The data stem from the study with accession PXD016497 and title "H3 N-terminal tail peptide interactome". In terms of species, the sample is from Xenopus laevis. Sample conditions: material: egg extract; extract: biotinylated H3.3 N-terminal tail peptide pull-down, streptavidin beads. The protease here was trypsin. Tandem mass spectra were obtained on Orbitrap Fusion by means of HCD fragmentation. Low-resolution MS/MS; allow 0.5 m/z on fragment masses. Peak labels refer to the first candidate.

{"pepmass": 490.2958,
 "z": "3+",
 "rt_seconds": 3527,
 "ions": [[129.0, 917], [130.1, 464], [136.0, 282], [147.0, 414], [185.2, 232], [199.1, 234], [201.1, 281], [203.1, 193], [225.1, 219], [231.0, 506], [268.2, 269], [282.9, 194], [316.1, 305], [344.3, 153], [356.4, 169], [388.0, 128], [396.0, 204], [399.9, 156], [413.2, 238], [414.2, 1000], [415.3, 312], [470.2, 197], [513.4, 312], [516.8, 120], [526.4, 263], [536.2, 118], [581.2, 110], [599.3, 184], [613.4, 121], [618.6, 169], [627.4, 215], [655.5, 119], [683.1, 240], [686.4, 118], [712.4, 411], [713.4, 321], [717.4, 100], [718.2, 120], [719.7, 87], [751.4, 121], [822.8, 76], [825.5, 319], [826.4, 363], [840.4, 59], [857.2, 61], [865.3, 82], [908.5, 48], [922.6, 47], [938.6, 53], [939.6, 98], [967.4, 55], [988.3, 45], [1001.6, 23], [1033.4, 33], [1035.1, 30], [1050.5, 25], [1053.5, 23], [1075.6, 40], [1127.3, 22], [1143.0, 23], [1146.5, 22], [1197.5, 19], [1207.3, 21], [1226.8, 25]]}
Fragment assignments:
- y1 +K, 147.0
- y4 +PGL, 414.2
- y5 +V, 513.4
- y7 +AK, 712.4
- y8 +L, 825.5
- y8(2+), 413.2
- y9 +I, 938.6
- y10(2+) +L, 526.4
- y12(2+) +SD, 627.4
- y1-18, 129.0
- y4 13C, 415.3
Candidate peptides:
1. NTSDLILAKVPGLK: firm
Modified residues: none | Monoisotopic mass: 1467.8661 Da | Bond coverage: 8 of 13 | Neutral mass: 1467.866 Da | Residues the ladder does not order: N1-T2, S3-D4, A8-K9, P11-L13